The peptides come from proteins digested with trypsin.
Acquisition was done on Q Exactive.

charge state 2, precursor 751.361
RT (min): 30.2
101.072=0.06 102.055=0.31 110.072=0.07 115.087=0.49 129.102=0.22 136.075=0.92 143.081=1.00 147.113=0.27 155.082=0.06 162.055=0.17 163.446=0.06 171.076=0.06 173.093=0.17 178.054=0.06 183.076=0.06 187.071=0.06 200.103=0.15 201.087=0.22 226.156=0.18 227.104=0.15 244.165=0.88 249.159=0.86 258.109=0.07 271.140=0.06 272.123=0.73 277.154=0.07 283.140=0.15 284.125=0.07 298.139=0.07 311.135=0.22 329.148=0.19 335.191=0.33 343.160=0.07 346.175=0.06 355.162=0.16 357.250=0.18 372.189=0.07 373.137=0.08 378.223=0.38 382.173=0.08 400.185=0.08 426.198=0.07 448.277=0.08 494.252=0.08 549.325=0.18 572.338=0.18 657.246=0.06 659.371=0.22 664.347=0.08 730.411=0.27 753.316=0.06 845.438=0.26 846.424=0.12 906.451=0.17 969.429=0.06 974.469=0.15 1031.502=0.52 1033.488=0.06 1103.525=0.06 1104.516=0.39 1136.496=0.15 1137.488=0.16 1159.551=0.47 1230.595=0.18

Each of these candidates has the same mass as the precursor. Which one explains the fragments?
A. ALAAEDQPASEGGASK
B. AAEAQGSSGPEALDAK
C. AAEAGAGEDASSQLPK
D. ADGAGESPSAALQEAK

Answer: C
Matched b and y ions per candidate: 1 for A, 8 for B, 15 for C and 4 for D.

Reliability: high, 99%
Assigned peaks: 147.113 y1; 244.165 y2; 357.250 y3; 572.338 y5; 659.371 y6; 730.411 y7; 845.438 y8; 974.469 y9; 1031.502 y10; 1159.551 y12; 1230.595 y13; 143.081 b2; 272.123 b3; 343.160 b4; 400.185 b5; 129.102 y1-H2O; 226.156 y2-H2O; 382.173 b5-H2O; 115.087 a2; 372.189 a5; 173.093 internal-AE-CO; 183.076 internal-AE-H2O; 187.071 internal-GE; 200.103 internal-AGA; 201.087 internal-AE; 258.109 internal-EAG; 329.148 internal-AEAG; 373.137 internal-AGED; 101.072 immonium Q; 102.055 immonium E